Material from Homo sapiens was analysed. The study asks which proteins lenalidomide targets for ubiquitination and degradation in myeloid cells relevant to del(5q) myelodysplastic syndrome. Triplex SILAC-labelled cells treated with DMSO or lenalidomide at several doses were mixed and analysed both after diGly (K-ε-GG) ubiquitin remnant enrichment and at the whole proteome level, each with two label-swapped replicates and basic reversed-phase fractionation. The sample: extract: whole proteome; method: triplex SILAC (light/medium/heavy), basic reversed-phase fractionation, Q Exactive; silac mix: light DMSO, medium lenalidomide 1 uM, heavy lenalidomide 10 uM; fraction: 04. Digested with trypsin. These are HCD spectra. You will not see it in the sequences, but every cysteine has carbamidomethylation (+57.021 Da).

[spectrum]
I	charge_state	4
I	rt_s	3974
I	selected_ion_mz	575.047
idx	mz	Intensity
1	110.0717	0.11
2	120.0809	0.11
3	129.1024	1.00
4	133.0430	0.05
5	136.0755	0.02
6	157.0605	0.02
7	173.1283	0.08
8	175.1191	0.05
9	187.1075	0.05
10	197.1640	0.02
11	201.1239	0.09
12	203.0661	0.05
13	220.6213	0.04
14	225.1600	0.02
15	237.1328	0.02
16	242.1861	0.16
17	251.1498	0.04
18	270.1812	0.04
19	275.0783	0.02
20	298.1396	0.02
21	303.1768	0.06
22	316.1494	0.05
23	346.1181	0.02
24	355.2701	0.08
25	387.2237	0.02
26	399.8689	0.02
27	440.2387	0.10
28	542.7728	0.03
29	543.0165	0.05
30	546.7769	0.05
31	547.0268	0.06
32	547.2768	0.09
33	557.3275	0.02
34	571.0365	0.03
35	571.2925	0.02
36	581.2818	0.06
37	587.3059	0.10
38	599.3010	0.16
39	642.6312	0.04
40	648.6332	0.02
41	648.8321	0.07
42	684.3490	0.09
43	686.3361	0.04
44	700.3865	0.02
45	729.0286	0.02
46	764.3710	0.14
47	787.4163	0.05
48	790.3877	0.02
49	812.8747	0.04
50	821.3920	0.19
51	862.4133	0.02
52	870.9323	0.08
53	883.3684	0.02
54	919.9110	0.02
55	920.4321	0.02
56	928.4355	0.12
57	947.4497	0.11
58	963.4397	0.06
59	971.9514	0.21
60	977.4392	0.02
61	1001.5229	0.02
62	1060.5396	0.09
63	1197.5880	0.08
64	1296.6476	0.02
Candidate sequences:
1. LKISDVNCAVHLCSLFHQR (0.99)
Elemental formula: C99H161N31O28S2
Theoretical neutral mass: 2296.1569 Da
Protein match: Regulator of nonsense transcripts 2 (UPF2, Q9HAU5)
Residues: 214-232
Order not fixed by the main ion series: none
Annotation: [(110.0717, "immonium H"), (120.0809, "immonium F"), (133.0430, "immonium C(cam)"), (173.1283, "internal IS-CO"), (175.1191, "y1"), (201.1239, "internal IS"), (203.0661, "internal SD"), (220.6213, "y3²⁺"), (225.1600, "b2-NH3"), (237.1328, "internal VH"), (242.1861, "b2"), (251.1498, "internal HL"), (275.0783, "internal NC"), (298.1396, "internal ISD-H2O"), (303.1768, "y2"), (316.1494, "internal ISD"), (346.1181, "internal NCA"), (355.2701, "b3"), (399.8689, "y9³⁺"), (440.2387, "y3"), (546.7769, "y18⁴⁺"), (547.0268, "y18⁴⁺ iso1"), (547.2768, "y18⁴⁺ iso2"), (557.3275, "b5"), (587.3059, "y4"), (599.3010, "y9²⁺"), (648.8321, "y10²⁺"), (684.3490, "y11²⁺"), (700.3865, "y5"), (764.3710, "y12²⁺"), (787.4163, "y6"), (790.3877, "b14-H2O²⁺"), (812.8747, "y13-NH3²⁺"), (821.3920, "y13²⁺"), (862.4133, "y14-NH3²⁺"), (870.9323, "y14²⁺"), (919.9110, "y15-NH3²⁺"), (928.4355, "y15²⁺"), (947.4497, "y7"), (963.4397, "y16-NH3²⁺"), (971.9514, "y16²⁺"), (1001.5229, "b9"), (1060.5396, "y8"), (1197.5880, "y9"), (1296.6476, "y10")]